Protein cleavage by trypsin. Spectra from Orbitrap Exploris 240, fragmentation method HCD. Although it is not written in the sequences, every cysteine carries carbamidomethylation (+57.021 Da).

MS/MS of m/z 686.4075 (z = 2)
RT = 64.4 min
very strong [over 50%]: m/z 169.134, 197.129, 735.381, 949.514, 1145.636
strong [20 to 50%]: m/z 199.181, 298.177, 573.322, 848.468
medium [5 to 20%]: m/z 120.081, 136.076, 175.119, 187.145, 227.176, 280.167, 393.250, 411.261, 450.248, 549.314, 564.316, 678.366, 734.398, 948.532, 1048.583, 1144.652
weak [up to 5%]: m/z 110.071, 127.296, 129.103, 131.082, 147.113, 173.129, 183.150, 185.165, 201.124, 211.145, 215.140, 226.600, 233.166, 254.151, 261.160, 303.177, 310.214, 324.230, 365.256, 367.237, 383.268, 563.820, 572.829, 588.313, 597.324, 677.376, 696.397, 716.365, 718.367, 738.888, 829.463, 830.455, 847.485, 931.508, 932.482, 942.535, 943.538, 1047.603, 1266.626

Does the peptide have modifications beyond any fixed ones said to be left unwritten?
Yes, this peptide carries deamidation on Q8.

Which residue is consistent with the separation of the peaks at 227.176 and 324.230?
Gap of 97.054 observed, consistent with residue mass 97.053 for proline (P).

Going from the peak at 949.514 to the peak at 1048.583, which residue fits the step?
Gap of 99.069 observed, consistent with residue mass 99.068 for valine (V).

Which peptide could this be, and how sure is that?
LIPVTLGQ(deam)VFQR
Match confidence: 95%

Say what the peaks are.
{"imm(F)": 120.08, "internal PV-CO": 169.13, "internal VT-CO": 173.13, "y1": 175.12, "internal IP-CO": 183.15, "internal TL-CO": 187.15, "internal PV": 197.13, "a2": 199.18, "internal VT": 201.12, "internal IP": 211.15, "internal TL": 215.14, "b2": 227.18, "internal PVT-H2O": 280.17, "internal PVT": 298.18, "y2": 303.18, "internal IPV": 310.21, "b3": 324.23, "internal IPVT": 411.26, "y3": 450.25, "y4": 549.31, "y10-H2O^2+": 564.32, "y10^2+": 573.32, "internal PVTLGQ(deam)": 597.32, "y5": 678.37, "y6": 735.38, "y7": 848.47, "y8-H2O": 931.51, "y8-NH3": 932.48, "y8": 949.51, "y9": 1048.58, "y10": 1145.64}

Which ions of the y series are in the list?
y1, y2, y3, y4, y5, y6, y7, y8, y9 and y10.

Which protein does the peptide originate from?
Plastid-lipid-associated protein 6, chloroplastic (PAP6, Q9LW57), residues 164 to 175 (not unique: other genes encoding it, 2).